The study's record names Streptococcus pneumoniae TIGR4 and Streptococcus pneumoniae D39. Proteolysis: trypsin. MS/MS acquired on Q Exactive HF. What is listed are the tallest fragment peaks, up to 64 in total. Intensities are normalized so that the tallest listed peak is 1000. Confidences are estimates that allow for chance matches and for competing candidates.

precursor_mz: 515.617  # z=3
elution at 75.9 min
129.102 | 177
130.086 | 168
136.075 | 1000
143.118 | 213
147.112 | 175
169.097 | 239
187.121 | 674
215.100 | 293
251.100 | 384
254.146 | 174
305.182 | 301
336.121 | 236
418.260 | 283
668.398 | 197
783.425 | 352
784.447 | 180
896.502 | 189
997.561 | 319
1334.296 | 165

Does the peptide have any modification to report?
The answer is no.

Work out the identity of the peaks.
[(147.112, "y1"), (305.182, "y3"), (418.260, "y4"), (668.398, "y6"), (783.425, "y7"), (896.502, "y8"), (997.561, "y9"), (215.100, "b2"), (129.102, "y1-H2O"), (130.086, "y1-NH3"), (136.075, "Imm-Y")]

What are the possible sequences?
VDYGLTLDHLIGTK
Conf.: near certain

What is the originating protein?
Zinc metalloprotease ZmpB (zmpB, Q9L7Q2, Streptococcus pneumoniae), residues 939 to 952.

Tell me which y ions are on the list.
y1, y3, y4, y6, y7, y8 and y9.

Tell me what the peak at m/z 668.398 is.
At m/z 668.398: y6, corresponding to the last 6 residues (HLIGTK), charge 1+.

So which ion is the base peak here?
The peak at m/z 136.075 belongs to Imm-Y, i.e. the immonium ion of tyrosine.